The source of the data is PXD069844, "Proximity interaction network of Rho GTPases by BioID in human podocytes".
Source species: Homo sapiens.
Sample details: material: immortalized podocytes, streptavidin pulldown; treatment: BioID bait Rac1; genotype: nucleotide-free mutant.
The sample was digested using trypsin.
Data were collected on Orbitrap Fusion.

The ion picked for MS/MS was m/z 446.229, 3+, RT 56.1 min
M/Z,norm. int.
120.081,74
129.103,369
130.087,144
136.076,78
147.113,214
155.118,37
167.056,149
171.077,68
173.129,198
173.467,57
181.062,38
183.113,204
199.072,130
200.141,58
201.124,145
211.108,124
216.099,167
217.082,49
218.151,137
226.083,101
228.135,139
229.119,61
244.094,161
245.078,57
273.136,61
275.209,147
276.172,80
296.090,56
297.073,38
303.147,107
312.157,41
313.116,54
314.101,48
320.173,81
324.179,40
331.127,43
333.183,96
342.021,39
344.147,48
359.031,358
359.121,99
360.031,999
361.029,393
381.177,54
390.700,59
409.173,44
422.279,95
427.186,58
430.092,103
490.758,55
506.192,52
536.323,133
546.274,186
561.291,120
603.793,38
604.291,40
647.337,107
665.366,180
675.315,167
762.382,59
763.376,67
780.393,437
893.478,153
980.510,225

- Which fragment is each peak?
  147.113 → y(1) +K
275.209 → y(2) +K
422.279 → y(3) +F
536.323 → y(4) +N
665.366 → y(5) +E
333.183 → y(5)²⁺
780.393 → y(6) +D
390.700 → y(6)²⁺
893.478 → y(7) +L
980.510 → y(8) +S
490.758 → y(8)²⁺
228.135 → b(2) +LN
129.103 → y(1)-H2O
130.087 → y(1)-NH3
324.179 → y(5)-H2O²⁺
762.382 → y(6)-H2O
546.274 → y(9)-H2O²⁺
603.793 → y(10)-NH3²⁺
211.108 → b(2)-NH3
427.186 → b(4)-NH3
200.141 → a(2)
313.116 → internal-NES-H2O
331.127 → internal-NES
359.121 → internal-DEN
506.192 → internal-DENF
120.081 → immonium F
604.291 → y(10)-NH3²⁺ M+1

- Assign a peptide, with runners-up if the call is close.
  LNESLDENFKK
Reliability: near certain, 99%

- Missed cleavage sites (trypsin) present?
  1: after K10.

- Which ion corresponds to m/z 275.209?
  Peak at m/z 275.209, assigned y(2): the last 2 residues (KK), charge 1+.

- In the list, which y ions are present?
  y1, y2, y3, y4, y5, y6, y7 and y8.